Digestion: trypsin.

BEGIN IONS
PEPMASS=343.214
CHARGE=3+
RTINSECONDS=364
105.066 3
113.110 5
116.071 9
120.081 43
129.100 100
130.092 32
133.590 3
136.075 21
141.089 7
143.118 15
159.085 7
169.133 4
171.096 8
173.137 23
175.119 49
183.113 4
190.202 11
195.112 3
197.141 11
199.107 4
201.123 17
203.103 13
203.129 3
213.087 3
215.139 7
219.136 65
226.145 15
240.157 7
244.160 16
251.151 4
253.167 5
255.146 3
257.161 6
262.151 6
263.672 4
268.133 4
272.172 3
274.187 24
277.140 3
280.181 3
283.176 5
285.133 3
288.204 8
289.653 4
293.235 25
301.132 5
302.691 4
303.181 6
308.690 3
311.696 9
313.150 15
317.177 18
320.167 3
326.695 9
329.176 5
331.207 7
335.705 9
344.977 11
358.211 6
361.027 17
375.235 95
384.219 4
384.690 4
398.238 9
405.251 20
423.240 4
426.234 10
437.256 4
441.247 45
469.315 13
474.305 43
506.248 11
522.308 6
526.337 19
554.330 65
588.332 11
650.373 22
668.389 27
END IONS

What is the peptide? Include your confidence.
KPTGGIVTVR
Confidence in the match: 99%

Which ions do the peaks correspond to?
105.066,b2-NH3^2+
175.119,y1
257.161,y2-NH3
274.187,y2
313.150,internal PTGG
358.211,y3-NH3
375.235,y3
423.240,b5-H2O
426.234,internal PTGGI
441.247,b5
474.305,y4
526.337,a6
554.330,b6